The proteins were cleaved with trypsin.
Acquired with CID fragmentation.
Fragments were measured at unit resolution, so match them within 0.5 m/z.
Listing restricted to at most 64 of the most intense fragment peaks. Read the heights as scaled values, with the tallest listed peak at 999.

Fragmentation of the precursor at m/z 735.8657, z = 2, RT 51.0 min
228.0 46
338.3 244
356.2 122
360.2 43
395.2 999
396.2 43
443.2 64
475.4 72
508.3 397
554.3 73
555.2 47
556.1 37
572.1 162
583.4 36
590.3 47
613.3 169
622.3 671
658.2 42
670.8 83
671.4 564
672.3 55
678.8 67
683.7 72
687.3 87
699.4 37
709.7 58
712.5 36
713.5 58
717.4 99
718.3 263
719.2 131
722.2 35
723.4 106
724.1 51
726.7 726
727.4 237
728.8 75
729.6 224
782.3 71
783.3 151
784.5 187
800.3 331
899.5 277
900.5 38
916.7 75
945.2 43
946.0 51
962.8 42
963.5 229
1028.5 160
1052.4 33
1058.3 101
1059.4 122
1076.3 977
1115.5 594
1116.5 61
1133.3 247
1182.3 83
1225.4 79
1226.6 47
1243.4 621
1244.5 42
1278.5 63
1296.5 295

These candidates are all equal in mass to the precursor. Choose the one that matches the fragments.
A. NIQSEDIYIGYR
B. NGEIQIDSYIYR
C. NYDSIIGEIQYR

A
Matched b and y ions per candidate: 21 for A, 4 for B and 4 for C.

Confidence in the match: almost certain
Peaks accounted for: b(2) at 228.0, y(2) or b(3)-H2O at 338.3, b(3) at 356.2, y(3) at 395.2, y(3) isotope at 396.2, b(4) at 443.2, y(4) at 508.3, b(5)-H2O at 554.3, b(5) at 572.1, y(10)-H2O 2+ at 613.3, y(10) 2+ at 622.3, y(5) at 671.4, y(5) isotope at 672.3, y(11) 2+ at 678.8, b(6) at 687.3, precursor-H2O 2+ at 726.7, b(7)-H2O at 782.3, b(7)-NH3 at 783.3, y(6) at 784.5, b(7) at 800.3, y(7) at 899.5, y(7) isotope at 900.5, b(8) at 963.5, y(8) at 1028.5, b(9)-H2O at 1058.3, b(9)-NH3 at 1059.4, b(9) at 1076.3, y(9) at 1115.5, b(10) at 1133.3, y(10) at 1243.4, y(10) isotope at 1244.5, b(11)-H2O at 1278.5, b(11) at 1296.5